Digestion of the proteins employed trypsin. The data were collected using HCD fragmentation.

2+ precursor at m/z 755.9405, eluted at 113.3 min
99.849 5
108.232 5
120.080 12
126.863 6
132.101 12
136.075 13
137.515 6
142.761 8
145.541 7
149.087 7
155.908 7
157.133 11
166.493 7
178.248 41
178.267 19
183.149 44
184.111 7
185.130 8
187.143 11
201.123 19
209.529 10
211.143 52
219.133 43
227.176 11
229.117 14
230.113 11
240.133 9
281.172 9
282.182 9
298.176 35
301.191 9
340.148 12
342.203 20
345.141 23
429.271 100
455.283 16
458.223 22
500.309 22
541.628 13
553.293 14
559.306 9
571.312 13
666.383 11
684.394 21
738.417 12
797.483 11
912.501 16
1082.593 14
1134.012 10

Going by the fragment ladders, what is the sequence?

The neutral mass of the precursor (m/z 755.9405, 2+) is 1509.866 Da.

Starting from water plus a proton (19.018), the y series reads from the C-terminus:
y1 132.101: +113.083 = L/I
y2 219.133: +87.032 = S
y4 429.271: +210.138 = a mass that would fit L/I + P
y5 500.309: +71.038 = A
The last y ion falls 1010.56 short of MH+, which corresponds to an unread stretch

The b ions, taken from the N-terminus, build up from a proton (1.007):
b2 230.113: +229.106 = a mass that would fit Q + T
b3 345.141: +115.028 = D
b4 458.223: +113.082 = L/I
b5 571.312: +113.089 = L/I
b6 684.394: +113.082 = L/I
b7 797.483: +113.089 = L/I
b8 912.501: +115.018 = D
b10 1082.593: +170.092 = a mass that would fit A + V, or G + L/I

Joining the ladders at b 912.501 and y 500.309: 99.07 = V

What the steps support is [gap 229.106]DLLLLDVA[gap 210.138]SL; they leave the rest open. L = Leu or Ile.

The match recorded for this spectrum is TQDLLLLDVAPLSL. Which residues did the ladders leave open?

229.106 Da is TQ, whose residues add up to 229.106.
210.138 Da is PL, whose residues add up to 210.137.
Whole peptide: calculated 1509.865 Da, measured 1509.866.

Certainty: very strong, 99%
Peak annotations: 132.101 [y1], 219.133 [y2], 429.271 [y4], 500.309 [y5], 230.113 [b2], 345.141 [b3], 458.223 [b4], 571.312 [b5], 684.394 [b6], 797.483 [b7], 912.501 [b8], 1082.593 [b10], 201.123 [y2-18], 553.293 [b5-18], 666.383 [b6-18], 183.149 [int. PL-28], 211.143 [int. PL], 227.176 [int. LL], 229.117 [int. DL], 282.182 [int. APL], 298.176 [int. PLS], 342.203 [int. DLL], 455.283 [int. DLLL]